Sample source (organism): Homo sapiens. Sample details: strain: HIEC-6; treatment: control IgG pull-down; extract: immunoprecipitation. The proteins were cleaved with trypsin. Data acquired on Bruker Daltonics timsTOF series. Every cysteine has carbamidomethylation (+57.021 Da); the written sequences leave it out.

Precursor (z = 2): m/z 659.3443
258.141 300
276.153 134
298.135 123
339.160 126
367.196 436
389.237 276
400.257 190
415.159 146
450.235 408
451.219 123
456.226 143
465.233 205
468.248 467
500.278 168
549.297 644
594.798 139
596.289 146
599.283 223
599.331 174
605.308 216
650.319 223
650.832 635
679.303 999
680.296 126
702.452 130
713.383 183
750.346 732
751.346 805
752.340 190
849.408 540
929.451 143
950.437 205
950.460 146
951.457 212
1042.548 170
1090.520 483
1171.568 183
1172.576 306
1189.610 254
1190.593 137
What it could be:
* KVEELNSEIEK, 99%
Modifications: none
Intensity explained: 38%
Bonds covered: 7 of 10
Organism: Homo sapiens
Stretches of unproven order: E3-L5, S7-E8
Peak assignments: parent-NH3(2+) (650.832) | y(9) (1090.520) | b(4)-H2O (468.248) | y(10)-NH3 (1172.576) | y(2)-H2O (258.141) | y(3) (389.237) | y(10) (1189.610) | y(5) (605.308) | b(8)(2+) (465.233) | b(6) (713.383) | b(10) (1171.568) | b(5) (599.331) | b(9) (1042.548) | y(4)-H2O (500.278) | b(8)-H2O(2+) (456.226) | b(8) (929.451) | y(2) (276.153)